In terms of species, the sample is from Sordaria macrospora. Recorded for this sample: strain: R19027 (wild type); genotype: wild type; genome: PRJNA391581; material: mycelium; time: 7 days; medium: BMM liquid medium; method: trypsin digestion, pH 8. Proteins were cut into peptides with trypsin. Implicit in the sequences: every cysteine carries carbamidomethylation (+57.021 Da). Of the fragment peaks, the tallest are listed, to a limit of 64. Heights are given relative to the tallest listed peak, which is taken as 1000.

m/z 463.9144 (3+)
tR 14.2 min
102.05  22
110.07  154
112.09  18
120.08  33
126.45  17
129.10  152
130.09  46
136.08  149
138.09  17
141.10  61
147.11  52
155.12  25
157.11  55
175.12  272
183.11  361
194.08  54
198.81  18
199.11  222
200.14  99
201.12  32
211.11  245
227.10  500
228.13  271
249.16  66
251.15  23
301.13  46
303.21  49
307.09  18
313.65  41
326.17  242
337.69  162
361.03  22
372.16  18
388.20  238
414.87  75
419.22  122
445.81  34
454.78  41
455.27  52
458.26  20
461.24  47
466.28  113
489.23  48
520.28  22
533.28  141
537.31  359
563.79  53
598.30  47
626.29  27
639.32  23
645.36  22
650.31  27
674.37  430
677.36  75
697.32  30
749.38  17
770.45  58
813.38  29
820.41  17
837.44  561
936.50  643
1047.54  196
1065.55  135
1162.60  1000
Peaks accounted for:
102.05 → imm. E
110.07 → imm. H
112.09 → imm. R-NH3
136.08 → imm. Y
157.11 → y1-H2O+
175.12 → y1+
199.11 → int PE-CO
200.14 → a2+
211.11 → b2-NH3+
227.10 → int PE
228.13 → b2+
301.13 → int YH
303.21 → y2+
326.17 → int PEV
337.69 → y5++
388.20 → y9+++
419.22 → y6++
466.28 → y3+
489.23 → int PEVY
520.28 → y4-NH3+
533.28 → y8++
537.31 → y4+
626.29 → int PEVYH
674.37 → y5+
820.41 → y6-NH3+
837.44 → y6+
936.50 → y7+
1047.54 → y8-H2O+
1065.55 → y8+
1162.60 → y9+
Candidate peptides:
1. LNPEVYHAYKR (confident, 99%)
Modifications: none
Elemental formula: C64H96N18O17
Calculated mass: 1388.7201 Da
Explained intensity: 79%
Bond coverage: 9 of 10
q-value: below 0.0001
Protein: FAD-binding domain-containing protein (SMACR_07304, A0A8S8ZJW4)
Location: 86-96
Protein's organism: Sordaria macrospora
Peptide ends: one end was not made by the enzyme
Residues whose order the peaks leave open: L1-N2